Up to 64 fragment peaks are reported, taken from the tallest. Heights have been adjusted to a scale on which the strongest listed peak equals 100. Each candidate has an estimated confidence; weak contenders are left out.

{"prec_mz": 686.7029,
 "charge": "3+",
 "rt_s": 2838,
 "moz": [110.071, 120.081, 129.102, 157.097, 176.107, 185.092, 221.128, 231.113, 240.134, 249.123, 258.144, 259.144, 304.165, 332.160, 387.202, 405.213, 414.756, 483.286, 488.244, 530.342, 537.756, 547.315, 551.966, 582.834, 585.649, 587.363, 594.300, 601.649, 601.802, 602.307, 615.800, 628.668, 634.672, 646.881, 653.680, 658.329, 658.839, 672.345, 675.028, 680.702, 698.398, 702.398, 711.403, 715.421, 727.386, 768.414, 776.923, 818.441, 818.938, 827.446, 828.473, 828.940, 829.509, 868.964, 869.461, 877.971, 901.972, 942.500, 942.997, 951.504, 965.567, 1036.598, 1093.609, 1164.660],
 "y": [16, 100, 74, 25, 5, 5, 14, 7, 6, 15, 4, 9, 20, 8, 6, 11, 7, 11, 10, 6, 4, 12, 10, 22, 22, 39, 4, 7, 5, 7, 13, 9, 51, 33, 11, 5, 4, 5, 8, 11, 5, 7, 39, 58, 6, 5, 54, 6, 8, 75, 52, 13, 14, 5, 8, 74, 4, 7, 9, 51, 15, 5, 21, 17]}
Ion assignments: 110.07 (immonium H); 120.08 (immonium F); 129.10 (a2); 157.10 (b2); 221.13 (int FT-CO); 231.11 (int FT-H2O); 240.13 (int EK-H2O); 249.12 (int FT); 258.14 (int EK); 304.17 (b3); 387.20 (b4-H2O); 405.21 (b4); 414.76 (y8++); 483.29 (y9++); 530.34 (y5); 547.32 (y11++); 582.83 (y12++); 585.65 (y17+++); 587.36 (y6); 615.80 (b12++); 634.67 (y18+++); 646.88 (y13++); 672.35 (b13++); 680.70 (precursor-H2O+++); 698.40 (y7-NH3); 702.40 (y14-H2O++); 711.40 (y14++); 715.42 (y7); 768.41 (y15-NH3++); 776.92 (y15++); 818.44 (y16-H2O++); 818.94 (y16-NH3++); 827.45 (y16++); 868.96 (y17-H2O++); 869.46 (y17-NH3++); 877.97 (y17++); 942.50 (y18-H2O++); 943.00 (y18-NH3++); 951.50 (y18++); 965.57 (y9); 1036.60 (y10); 1164.66 (y12)
Best candidate: GVFTTMEKAGAHLQGGAKRV
How sure: 99%
PTMs: none
Calculated monoisotopic mass: 2057.0840 Da
Error: +1.4 ppm
Bond coverage: 14 of 19
From protein: Glyceraldehyde-3-phosphate dehydrogenase (GAPDH, P04406)
Position in protein: 100-119
Protein's organism: Homo sapiens

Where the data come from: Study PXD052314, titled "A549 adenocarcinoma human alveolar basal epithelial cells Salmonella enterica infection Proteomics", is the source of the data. Species in the dataset: Escherichia coli and Homo sapiens. A549 cells infected with Salmonella enterica; MAPP proteasome-peptide isolation, proteasome pull-down and whole-cell extract; trypsin digestion for shotgun; label-free LC-MS/MS on Orbitrap Exploris 480. Experimental condition: strain: A549; material: cells. No protease step here; the peptides were measured undigested. Fragmentation: HCD; instrument: Orbitrap Exploris 480.